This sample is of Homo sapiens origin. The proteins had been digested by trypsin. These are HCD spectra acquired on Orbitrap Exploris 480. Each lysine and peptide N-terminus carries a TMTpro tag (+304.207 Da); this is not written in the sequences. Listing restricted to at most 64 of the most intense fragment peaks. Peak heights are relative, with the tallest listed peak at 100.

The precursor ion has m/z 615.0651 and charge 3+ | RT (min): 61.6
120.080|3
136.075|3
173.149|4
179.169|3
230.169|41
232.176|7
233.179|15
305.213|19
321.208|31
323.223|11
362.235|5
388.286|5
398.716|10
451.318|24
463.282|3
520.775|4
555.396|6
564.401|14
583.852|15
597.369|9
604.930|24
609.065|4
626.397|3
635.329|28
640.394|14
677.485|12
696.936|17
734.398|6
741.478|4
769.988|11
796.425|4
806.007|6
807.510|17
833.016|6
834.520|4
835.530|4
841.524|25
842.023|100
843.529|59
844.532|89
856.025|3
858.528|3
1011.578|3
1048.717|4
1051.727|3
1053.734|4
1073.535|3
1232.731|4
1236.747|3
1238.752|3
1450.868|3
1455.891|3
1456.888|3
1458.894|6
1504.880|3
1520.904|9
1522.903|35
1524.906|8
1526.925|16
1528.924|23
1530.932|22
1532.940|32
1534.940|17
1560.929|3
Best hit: GTGDVKLLK, 99%
Formula: C65[13C]21H150N14[15N]6O22 | Theoretical neutral mass: 1842.1760 Da | Mass error: -1.4 ppm | Intensity explained: 22% | Protein: Ran-specific GTPase-activating protein (RANBP1, P43487) | Protein's organism: Homo sapiens | Neutral mass: 1842.173 Da
Peaks accounted for: y1 at 451.318; y2 at 564.401; y3 at 677.485; y4^2+ at 555.396; y5^2+ at 604.930; y8^2+ at 741.478; b1 at 362.235; b2 at 463.282; b4 at 635.329; b5 at 734.398; b6^2+ at 583.852; b7^2+ at 640.394; b8^2+ at 696.936; prec-18^3+ at 609.065; intact tag at 305.213